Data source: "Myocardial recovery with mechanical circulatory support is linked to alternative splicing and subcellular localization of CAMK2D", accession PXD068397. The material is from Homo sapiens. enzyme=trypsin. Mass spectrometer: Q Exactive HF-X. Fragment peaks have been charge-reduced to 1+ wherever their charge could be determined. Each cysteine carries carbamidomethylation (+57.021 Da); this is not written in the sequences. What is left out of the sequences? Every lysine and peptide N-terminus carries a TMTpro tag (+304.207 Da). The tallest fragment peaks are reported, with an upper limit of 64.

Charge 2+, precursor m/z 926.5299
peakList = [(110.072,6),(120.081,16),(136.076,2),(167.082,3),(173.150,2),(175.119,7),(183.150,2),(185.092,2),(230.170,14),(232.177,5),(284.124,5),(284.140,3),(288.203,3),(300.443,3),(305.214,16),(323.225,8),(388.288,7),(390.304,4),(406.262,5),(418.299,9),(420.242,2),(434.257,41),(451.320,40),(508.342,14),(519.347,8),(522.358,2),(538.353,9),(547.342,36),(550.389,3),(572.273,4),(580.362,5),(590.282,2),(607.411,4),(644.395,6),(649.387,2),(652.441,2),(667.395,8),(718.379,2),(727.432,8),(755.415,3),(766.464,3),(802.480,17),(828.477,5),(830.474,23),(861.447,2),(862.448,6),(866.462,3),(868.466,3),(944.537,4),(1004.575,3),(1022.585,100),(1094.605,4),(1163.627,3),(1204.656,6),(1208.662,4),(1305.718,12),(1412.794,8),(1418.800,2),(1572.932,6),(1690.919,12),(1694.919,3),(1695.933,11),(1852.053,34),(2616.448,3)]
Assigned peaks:
- y1, 451.320
- y2, 580.362
- y3, 727.432
- y4, 828.477
- y6, 1022.585
- y7, 1208.662
- y8, 1305.718
- y9, 1418.800
- b1, 434.257
- b2, 547.342
- b3, 644.395
- b4, 830.474
- y6-H2O, 1004.575
- a1, 406.262
- a2, 519.347
- a4, 802.480
- precursor, 1852.053
- int. PW, 284.140
- int. PPTFE, 572.273
- Imm-F, 120.081
- cleaved tag, 305.214
Peptide candidates:
- ELPWPPTFEK (near certain, 99%)
Calculated mass: 1851.0428 Da
Mass error: +1.3 ppm
Intensity explained: 65%
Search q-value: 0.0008
Stretches of unproven order: none